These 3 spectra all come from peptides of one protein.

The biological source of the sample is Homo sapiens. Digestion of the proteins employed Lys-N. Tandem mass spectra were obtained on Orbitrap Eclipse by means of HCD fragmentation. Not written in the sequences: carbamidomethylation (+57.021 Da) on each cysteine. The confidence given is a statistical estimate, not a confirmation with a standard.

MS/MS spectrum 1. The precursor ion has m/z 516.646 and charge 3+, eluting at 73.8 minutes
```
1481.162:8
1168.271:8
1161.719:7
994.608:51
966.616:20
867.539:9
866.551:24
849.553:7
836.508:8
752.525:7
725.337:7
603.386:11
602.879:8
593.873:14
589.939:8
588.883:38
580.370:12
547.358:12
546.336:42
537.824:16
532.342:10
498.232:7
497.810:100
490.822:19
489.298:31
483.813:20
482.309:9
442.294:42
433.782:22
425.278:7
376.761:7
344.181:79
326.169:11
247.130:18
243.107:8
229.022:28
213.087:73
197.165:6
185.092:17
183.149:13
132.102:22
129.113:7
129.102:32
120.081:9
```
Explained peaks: y1 +L at 132.102; y2 +D at 247.130; y3 +P at 344.181; b6^2 at 376.761; b7 +N at 866.551; b7^2 at 433.782; b8 +Q at 994.608; b8^2 at 497.810; b9^2 +P at 546.336; b10^2 +L at 602.879; y3-H2O at 326.169; b8-NH3^2 at 489.298; b9-NH3^2 at 537.824; b10-H2O^2 at 593.873; a8 at 966.616; int. PD-CO at 185.092; int. PD at 213.087; int. NQ at 243.107; imm(R) at 129.113; b10^2 M+1 at 603.386
Best match: KQLRLINQPLPDL - confident

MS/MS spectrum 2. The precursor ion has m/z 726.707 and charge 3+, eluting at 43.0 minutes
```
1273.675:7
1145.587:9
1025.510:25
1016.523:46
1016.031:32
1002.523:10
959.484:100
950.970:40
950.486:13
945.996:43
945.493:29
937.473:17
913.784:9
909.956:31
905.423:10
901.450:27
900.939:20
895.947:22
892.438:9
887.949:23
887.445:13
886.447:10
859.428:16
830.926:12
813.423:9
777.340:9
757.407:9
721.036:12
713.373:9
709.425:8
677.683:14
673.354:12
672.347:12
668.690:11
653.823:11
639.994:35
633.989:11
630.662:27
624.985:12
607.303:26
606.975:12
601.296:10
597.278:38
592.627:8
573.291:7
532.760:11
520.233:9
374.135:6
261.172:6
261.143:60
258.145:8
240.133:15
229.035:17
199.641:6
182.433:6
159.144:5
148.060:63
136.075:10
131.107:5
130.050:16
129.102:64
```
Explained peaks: y1 +E at 148.060; y2 +L at 261.143; y10 at 1145.587; y10^2 at 573.291; y11 +K at 1273.675; y15^2 at 887.445; y17^2 +EF at 1025.510; b2 +KE at 258.145; b4 +FD at 520.233; b6 +QE at 777.340; b7 +K at 905.423; b14^2 at 859.428; b15^2 +T at 909.956; b16^2 +V at 959.484; b17^2 +L at 1016.031; y1-H2O at 130.050; y13-NH3^2 at 757.407; b2-H2O at 240.133; b10-NH3^2 at 601.296; b15-H2O^2 at 900.939; b15-NH3^2 at 901.450; b16-H2O^2 at 950.486; b16-NH3^2 at 950.970; parent-NH3^3 at 721.036; y15^2 M+1 at 887.949
Best match: KEFDQEKKANDRLDTVLE - confident

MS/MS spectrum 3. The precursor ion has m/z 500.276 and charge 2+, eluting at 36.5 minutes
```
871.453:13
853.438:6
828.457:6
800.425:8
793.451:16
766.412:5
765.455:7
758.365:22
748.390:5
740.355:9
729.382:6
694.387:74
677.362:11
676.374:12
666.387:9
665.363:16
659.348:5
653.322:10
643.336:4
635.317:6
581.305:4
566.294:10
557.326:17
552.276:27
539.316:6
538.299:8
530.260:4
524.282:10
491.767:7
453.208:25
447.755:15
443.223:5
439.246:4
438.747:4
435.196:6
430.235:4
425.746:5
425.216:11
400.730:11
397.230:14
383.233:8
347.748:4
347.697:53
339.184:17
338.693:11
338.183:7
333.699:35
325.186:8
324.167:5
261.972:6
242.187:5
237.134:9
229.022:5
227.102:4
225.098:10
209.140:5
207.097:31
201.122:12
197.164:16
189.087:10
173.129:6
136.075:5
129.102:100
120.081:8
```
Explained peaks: y2 +TS at 207.097; y4 +HV at 443.223; y5 +S at 530.260; y6 +L at 643.336; y7 +D at 758.365; y8 +I at 871.453; b2 +KI at 242.187; b5 +DLS at 557.326; b6 +H at 694.387; b6^2 at 347.697; b7 +V at 793.451; b7^2 at 397.230; b8^2 +T at 447.755; y2-H2O at 189.087; y4-H2O at 425.216; y7-H2O at 740.355; y8-H2O at 853.438; b5-H2O at 539.316; b6-H2O at 676.374; b6-NH3 at 677.362; b6-H2O^2 at 338.693; b6-NH3^2 at 339.184; b8-H2O^2 at 438.747; b8-NH3^2 at 439.246; a6 at 666.387; a7 at 765.455; parent-NH3^2 at 491.767; int. LS-CO at 173.129; int. LS at 201.122; int. HV-CO at 209.140; int. SH at 225.098; int. HV at 237.134; int. SHV at 324.167; int. LSH at 338.183; int. DLSH at 453.208
Best match: KIDLSHVTS - confident

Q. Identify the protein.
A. Microtubule-associated protein 2 (MAP2, P11137).